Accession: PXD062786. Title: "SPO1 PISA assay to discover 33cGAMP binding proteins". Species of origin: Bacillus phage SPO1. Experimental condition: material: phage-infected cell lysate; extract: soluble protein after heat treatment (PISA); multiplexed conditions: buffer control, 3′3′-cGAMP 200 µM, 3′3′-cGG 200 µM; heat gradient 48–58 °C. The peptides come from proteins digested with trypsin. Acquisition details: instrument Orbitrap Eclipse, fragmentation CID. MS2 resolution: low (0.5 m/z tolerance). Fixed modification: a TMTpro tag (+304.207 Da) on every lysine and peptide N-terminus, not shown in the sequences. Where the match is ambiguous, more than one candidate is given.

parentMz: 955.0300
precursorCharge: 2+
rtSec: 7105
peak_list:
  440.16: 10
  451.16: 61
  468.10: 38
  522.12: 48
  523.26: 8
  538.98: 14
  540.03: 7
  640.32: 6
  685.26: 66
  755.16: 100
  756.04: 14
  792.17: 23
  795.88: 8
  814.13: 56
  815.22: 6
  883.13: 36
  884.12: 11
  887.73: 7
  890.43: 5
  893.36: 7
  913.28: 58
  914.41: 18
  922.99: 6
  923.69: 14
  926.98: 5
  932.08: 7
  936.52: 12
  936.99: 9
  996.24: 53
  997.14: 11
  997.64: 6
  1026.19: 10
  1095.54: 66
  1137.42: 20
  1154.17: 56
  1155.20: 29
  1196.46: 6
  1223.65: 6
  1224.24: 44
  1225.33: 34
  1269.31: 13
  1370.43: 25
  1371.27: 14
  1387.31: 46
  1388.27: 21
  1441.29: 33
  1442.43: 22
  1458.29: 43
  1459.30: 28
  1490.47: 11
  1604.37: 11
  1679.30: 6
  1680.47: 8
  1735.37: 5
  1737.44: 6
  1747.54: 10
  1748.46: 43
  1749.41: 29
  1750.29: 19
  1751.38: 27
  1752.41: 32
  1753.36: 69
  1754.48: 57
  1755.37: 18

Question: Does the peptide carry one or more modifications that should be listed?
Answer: No modifications to list.

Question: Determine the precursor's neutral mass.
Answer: Taking the proton mass 1.00728 off the m/z and then multiplying by 2 gives 1908.045 Da.

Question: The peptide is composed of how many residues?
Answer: Its length is 11 residues.

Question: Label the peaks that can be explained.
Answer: y1 451.16, y2 522.12, y3 685.26, y4 814.13, y5 913.28, y6 1026.19, y8 1269.31, y9 1370.43, y10 1441.29, b1 468.10, b2 538.98, b3 640.32, b4 755.16, b5 883.13, b6 996.24, b7 1095.54, b8 1224.24, b9 1387.31, b10 1458.29, y7-NH3 1137.42, a1 440.16, a8 1196.46, y2 iso1 523.26, b2 iso1 540.03, b4 iso1 756.04, y4 iso1 815.22, b5 iso1 884.12, y5 iso1 914.41, b6 iso1 997.14, b8 iso1 1225.33, y9 iso1 1371.27, b9 iso1 1388.27, y10 iso1 1442.43, b10 iso1 1459.30

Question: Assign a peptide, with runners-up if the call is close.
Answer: YATDQIVEYAK
Conf.: 0.99
Runners-up: none found

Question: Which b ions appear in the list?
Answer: b1, b2, b3, b4, b5, b6, b7, b8, b9 and b10.

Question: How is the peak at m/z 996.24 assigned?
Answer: m/z: 996.24 | Ion: b6 | Description: the first 6 residues (YATDQI), charge 1+

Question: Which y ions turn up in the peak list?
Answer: y1, y2, y3, y4, y5, y6, y8, y9 and y10.

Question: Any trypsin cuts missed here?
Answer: No.